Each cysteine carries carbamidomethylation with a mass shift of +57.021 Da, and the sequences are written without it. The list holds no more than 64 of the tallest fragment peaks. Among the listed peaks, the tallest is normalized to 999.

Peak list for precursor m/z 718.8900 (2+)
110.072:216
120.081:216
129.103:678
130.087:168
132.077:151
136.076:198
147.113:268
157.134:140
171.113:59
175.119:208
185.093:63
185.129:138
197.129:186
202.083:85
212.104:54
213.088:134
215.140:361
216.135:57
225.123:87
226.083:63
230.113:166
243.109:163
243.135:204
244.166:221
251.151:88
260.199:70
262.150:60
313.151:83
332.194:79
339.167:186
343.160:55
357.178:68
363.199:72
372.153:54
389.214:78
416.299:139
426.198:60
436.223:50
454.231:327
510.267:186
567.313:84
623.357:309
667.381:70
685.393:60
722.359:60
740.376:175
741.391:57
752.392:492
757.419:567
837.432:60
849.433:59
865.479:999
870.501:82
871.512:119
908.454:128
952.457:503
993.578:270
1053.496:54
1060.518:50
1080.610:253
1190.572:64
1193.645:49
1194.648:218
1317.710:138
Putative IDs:
1) ELNSKLELFTSR, probability 99%
Formula: C63H105N17O21; Theoretical neutral mass: 1435.7671 Da; Mass error: -1.1 ppm; Source protein: Cohesin subunit SA-2 (STAG2, Q8N3U4); Location: 359-370
Fragment ions: 865.479 (y7); 752.392 (y6); 215.140 (a2); 623.357 (y5); 993.578 (y8); 1080.610 (y9); 1194.648 (y10); 120.081 (imm(F)); 175.119 (y1); 243.135 (b2); 510.267 (y4); 339.167 (b3-H2O); 225.123 (b2-H2O); 202.083 (internal NS); 363.199 (y3); 667.381 (b6-H2O); 357.178 (b3); 685.393 (b6); 262.150 (y2); 426.198 (b4-H2O); 216.135 (internal SK)

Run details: Sample from Homo sapiens. Conditions of this sample: strain: HEK293T; material: cells; method: Q Exactive, data-dependent MS/MS. Protein digestion was performed with trypsin. How were the ions fragmented? By HCD.